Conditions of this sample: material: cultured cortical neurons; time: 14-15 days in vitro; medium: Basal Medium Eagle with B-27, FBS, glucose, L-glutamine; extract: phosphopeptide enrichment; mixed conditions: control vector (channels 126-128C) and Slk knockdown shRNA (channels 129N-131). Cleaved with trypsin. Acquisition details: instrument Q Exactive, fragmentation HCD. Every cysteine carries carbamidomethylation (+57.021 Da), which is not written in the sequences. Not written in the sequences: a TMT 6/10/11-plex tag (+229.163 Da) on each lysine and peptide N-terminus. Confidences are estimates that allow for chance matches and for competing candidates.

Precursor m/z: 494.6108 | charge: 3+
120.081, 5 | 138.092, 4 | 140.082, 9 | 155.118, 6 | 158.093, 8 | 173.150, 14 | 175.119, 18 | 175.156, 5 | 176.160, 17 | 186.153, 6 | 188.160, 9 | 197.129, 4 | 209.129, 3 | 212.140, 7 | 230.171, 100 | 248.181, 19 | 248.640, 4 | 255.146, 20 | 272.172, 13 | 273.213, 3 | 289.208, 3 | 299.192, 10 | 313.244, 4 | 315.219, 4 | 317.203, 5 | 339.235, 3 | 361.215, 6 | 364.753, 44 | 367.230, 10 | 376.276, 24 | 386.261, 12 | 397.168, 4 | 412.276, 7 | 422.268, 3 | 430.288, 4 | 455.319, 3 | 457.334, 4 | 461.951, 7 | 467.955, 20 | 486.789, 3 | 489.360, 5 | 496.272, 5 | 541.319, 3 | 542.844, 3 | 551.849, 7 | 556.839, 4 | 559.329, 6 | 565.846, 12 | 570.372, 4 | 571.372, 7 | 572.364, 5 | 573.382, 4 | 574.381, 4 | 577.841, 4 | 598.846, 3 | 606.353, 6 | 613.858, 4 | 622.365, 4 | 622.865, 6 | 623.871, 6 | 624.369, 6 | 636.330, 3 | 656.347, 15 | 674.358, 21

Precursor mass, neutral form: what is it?
1480.811 Da, i.e. (m/z − 1.00728) × 3.

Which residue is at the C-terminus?
Arginine, i.e. R.

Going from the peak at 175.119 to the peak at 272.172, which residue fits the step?
The gap comes to 97.053. The residue that fits is proline (P), residue mass 97.053.

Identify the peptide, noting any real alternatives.
#1 S[Phospho]LEDVKPR, 99%

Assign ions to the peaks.
y1 175.119; y2 272.172; y3++ 315.219; y4++ 364.753; y5++ 422.268; y6++ 486.789; b1 397.168; y1-NH3 158.093; y2-NH3 255.146; b2-H3PO4 412.276; b3-H3PO4 541.319; b4-H3PO4 656.347; b6-H3PO4++ 556.839; parent-H3PO4+++ 461.951; int. DVK 572.364; intact tag 230.171